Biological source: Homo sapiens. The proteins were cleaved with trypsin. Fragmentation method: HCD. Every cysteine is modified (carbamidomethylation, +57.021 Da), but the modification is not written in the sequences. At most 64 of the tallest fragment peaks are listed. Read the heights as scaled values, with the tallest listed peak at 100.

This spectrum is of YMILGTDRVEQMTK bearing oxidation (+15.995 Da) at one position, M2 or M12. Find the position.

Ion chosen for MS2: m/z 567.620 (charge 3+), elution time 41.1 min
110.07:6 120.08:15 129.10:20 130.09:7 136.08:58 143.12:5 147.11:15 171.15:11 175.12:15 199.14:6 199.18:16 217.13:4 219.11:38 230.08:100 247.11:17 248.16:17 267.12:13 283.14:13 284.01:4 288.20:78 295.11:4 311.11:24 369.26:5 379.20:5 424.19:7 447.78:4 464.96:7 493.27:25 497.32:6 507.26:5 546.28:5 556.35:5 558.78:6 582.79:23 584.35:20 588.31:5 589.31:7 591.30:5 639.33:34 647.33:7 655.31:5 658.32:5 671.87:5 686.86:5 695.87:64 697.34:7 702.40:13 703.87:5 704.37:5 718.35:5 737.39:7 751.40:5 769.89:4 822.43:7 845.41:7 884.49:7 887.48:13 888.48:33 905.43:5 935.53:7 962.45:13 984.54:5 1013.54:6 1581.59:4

Localization to M2 is in line with b2 at 311.11, y11++ at 639.33 and y12++ at 695.87; localization to M12 is not. YM[Oxidation]ILGTDRVEQMTK, modified at M2.

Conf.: fairly high
Identified fragments: [(129.10, "y1-H2O"), (130.09, "y1-NH3"), (136.08, "imm. Y"), (147.11, "y1"), (247.11, "b2-CH4SO"), (248.16, "y2"), (311.11, "b2"), (379.20, "y3"), (424.19, "b3"), (507.26, "y4"), (546.28, "precursor-CH4SO+++"), (582.79, "y10++"), (639.33, "y11++"), (686.86, "y12-H2O++"), (695.87, "y12++")]